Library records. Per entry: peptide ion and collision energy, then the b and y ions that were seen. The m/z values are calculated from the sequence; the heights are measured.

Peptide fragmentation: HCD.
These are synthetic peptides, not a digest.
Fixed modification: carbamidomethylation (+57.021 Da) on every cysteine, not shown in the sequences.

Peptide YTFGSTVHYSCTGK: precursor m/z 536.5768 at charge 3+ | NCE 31
147.113	30	y1+
204.134	70	y2+
265.118	170	b2+
305.182	50	y3+
426.687	130	y7++
465.213	30	y4+
476.221	40	y8++
526.745	50	y9++
552.245	150	y5+
570.261	130	y10++
598.772	480	y11++
672.306	999	y12++
715.308	240	y6+
722.830	380	y13++
852.367	370	y7+
951.435	80	y8+
1052.483	40	y9+
1139.515	30	y10+
1196.536	70	y11+

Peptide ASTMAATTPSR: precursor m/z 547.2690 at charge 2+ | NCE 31
159.076	40	b2+
175.119	30	y1+
260.124	80	b3+
359.204	160	y3+
391.165	40	b4+
417.711	30	y8++
460.251	180	y4+
462.202	50	b5+
468.234	20	y9++
561.299	430	y5+
632.336	769	y6+
703.373	999	y7+
832.387	30	b9+
834.414	390	y8+
935.461	100	y9+
1022.494	20	y10+

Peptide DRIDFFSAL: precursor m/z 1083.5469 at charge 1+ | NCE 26
272.135	30	b2+
385.219	50	b3+
500.246	709	b4+
647.315	100	b5+
794.383	40	b6+
881.415	60	b7+
952.452	170	b8+
968.520	999	y8+

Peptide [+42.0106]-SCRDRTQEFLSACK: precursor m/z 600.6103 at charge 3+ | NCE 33
147.113	549	y1+
307.143	470	y2+
359.158	50	b5++
378.181	90	y3+
409.682	60	b6++
465.213	170	y4+
538.233	300	b8++
561.209	200	b4+
578.297	120	y5+
611.767	370	b9++
620.311	40	y10++
668.309	370	b10++
711.825	859	b11++
725.365	110	y6+
747.344	999	b12++
827.359	390	b13++
835.891	120	y13++

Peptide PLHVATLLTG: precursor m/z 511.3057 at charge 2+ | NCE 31
177.087	999	y2+
211.144	100	b2+
290.171	70	y3+
310.182	30	b6++
348.203	160	b3+
366.724	150	b7++
423.266	20	b8++
447.271	110	b4+
473.790	130	b9++
504.303	30	y5+
518.309	110	b5+
619.356	270	b6+
732.440	729	b7+
845.524	440	b8+

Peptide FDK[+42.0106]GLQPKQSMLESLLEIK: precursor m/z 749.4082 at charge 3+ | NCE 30
147.113	240	y1+
260.197	410	y2+
263.103	280	b2+
389.239	190	y3+
433.208	639	b3+
472.787	10	y8++
490.230	240	b4+
502.324	220	y4+
542.793	70	b9++
586.309	130	b10++
603.314	310	b5+
615.408	100	y5+
645.852	10	y11++
651.829	90	b11++
702.440	460	y6+
708.371	60	b12++
709.900	130	y12++
731.372	380	b6+
758.426	999	y13++
772.893	60	b13++
816.409	90	b14++
822.455	120	y14++
831.482	559	y7+
878.997	90	y15++
907.508	799	y16++
944.566	539	y8+
956.520	50	b8+
992.561	579	y17++
1050.074	400	y18++
1050.556	549	b18++
1075.607	170	y9+
1162.639	360	y10+
1171.611	50	b10+
1290.697	210	y11+
1418.792	30	y12+
1515.845	150	y13+

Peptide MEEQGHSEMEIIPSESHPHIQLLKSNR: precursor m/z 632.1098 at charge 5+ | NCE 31
175.119	30	y1+
261.090	190	b2+
376.194	50	y3+
390.133	30	b3+
400.156	10	b7++
402.575	20	y10+++
464.677	60	b8++
477.272	20	y12+++
486.303	20	y8++
504.289	80	y4+
520.286	10	y13+++
530.197	40	b9++
549.297	50	y14+++
554.833	30	y9++
581.648	869	y15+++
594.718	90	b10++
603.359	250	y10++
617.373	60	y5+
619.343	80	y16+++
651.260	20	b11++
671.889	40	y11++
712.272	20	b6+
715.405	90	y12++
730.457	40	y6+
779.926	60	y13++
799.304	40	b7+
823.442	180	y14++
858.516	50	y7+
871.968	999	y15++
928.346	140	b8+
928.510	30	y16++
971.600	40	y8+
1059.387	40	b9+
1108.659	20	y9+
1188.430	100	b10+
1205.711	130	y10+
1301.514	50	b11+

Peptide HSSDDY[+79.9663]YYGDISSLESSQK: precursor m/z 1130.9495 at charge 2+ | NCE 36
147.113	320	y1+
225.098	999	b2+
362.203	390	y3+
427.157	420	b4+
449.235	819	y4+
542.184	519	b5+
578.278	370	y5+
691.362	130	y6+
778.394	170	y7+
785.214	350	b6+
865.426	260	y8+
948.277	500	b7+
978.510	340	y9+
1111.340	120	b8+
1150.559	130	y11+
1283.389	420	b10+